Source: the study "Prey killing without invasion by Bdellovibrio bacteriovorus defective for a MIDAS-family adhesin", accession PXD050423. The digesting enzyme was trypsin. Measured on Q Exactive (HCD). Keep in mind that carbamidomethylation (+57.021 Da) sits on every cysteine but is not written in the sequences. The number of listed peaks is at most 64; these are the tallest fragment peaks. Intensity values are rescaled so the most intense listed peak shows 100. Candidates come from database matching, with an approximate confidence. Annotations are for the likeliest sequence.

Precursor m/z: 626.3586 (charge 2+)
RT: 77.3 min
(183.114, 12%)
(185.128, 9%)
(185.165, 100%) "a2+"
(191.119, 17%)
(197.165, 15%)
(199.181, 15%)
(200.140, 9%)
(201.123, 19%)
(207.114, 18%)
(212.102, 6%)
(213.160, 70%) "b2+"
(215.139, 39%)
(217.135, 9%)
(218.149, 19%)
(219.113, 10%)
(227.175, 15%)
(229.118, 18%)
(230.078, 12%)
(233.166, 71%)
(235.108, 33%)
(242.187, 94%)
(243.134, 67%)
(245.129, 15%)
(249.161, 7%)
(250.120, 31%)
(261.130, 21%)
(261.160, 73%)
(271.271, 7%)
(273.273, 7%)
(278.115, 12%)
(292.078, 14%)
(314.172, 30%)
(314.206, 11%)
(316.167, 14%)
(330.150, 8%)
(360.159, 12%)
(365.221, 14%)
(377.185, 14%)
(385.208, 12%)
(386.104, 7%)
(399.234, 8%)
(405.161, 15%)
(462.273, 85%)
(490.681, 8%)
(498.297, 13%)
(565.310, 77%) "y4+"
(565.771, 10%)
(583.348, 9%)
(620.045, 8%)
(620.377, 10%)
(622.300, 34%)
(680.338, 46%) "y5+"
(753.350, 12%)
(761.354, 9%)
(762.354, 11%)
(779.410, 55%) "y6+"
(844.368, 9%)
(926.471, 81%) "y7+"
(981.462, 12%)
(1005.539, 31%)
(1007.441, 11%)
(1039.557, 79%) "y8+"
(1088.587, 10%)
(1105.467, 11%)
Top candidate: VLLFVDNIYR
Probability: 0.99
Error: +0.3 ppm
Backbone bonds with an ion: 5 of 9
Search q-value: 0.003
Precursor neutral mass: 1250.703 Da
Cleavage: one end was not made by the enzyme